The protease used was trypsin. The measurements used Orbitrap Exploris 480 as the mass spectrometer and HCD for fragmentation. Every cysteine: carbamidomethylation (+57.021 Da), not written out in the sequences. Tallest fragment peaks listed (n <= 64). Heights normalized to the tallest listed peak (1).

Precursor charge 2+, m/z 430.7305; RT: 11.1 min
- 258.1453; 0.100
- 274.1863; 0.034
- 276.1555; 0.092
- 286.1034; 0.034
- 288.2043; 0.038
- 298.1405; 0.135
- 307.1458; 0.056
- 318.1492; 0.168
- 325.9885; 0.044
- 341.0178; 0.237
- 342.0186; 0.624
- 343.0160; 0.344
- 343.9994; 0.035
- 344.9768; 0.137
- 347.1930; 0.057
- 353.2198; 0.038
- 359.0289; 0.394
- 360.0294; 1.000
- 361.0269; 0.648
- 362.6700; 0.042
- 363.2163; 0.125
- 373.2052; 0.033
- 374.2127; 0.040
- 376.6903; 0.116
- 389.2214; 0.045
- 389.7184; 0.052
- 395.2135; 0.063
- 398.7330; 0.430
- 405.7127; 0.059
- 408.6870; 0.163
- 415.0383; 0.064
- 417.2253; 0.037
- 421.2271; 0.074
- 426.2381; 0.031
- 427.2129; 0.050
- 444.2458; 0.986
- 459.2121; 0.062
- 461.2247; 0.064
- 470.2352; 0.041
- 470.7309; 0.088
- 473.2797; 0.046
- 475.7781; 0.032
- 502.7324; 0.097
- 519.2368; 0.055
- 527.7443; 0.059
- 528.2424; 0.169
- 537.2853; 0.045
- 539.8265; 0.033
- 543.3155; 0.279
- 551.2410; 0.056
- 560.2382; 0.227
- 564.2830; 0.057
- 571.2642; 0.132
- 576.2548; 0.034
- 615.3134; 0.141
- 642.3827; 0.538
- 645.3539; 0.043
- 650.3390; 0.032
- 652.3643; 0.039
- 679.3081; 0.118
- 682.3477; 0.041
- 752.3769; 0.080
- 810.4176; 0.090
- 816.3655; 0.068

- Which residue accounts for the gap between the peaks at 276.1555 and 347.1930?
  Spacing 71.0375 -> alanine (A), residue mass 71.0371.

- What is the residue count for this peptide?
  The peptide is 8 residues long.

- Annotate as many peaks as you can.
    258.1453 y2-18
  276.1555 y2
  298.1405 internal PAE
  318.1492 b3
  347.1930 y3
  353.2198 b4-64
  363.2163 y7-64^2
  395.2135 y7^2
  398.7330 precursor-64^2
  426.2381 y4-18
  444.2458 y4
  543.3155 y5
  642.3827 y6

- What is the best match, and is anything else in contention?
  AM(ox)VVPAEK (prob. 99%)

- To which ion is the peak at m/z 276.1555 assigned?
  The annotation at m/z 276.1555 is y2, which stands for the last 2 residues (EK), charge 1+.

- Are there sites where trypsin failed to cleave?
  None present.

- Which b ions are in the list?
  b3.

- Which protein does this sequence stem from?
  Aspartate--tRNA(Asp/Asn) ligase (aspS, Q1D3C3), residues 334 to 341.